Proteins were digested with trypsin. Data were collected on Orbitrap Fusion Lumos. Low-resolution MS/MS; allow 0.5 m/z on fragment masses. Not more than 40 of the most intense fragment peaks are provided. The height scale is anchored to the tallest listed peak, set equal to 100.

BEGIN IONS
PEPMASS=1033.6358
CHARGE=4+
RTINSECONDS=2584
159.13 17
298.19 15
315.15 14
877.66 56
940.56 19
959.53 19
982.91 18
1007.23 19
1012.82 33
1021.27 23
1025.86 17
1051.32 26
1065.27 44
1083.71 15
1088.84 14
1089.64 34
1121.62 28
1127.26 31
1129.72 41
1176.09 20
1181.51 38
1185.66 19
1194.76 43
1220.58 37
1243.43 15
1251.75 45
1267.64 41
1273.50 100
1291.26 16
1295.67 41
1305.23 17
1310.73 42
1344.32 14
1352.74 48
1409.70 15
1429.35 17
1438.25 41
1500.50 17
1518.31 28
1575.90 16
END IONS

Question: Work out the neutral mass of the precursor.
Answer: Taking the proton mass 1.00728 off the m/z and then multiplying by 4 gives 4130.514 Da.

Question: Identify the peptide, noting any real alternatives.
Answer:
  WQC(cam)DYDNDC(cam)GDNSDEESC(cam)KPRPC(cam)SESEFSC(cam)ANGR - 0.99

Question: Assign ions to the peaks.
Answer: 159.13 = immonium W, 298.19 = b2-NH3+, 315.15 = b2+, 877.66 = y15++, 940.56 = y8+, 1021.27 = y17++, 1065.27 = y18++, 1088.84 = y28+++, 1127.26 = y29+++, 1129.72 = y19++, 1243.43 = y11+, 1251.75 = y21++, 1273.50 = y32+++, 1409.70 = y24++, 1429.35 = b11+, 1438.25 = y25++, 1500.50 = y13+, 1518.31 = y26++, 1575.90 = y27++

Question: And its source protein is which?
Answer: Prolow-density lipoprotein receptor-related protein 1 isoform X1 (LRP1, A0A6J0SDP0), residues 3625 to 3658.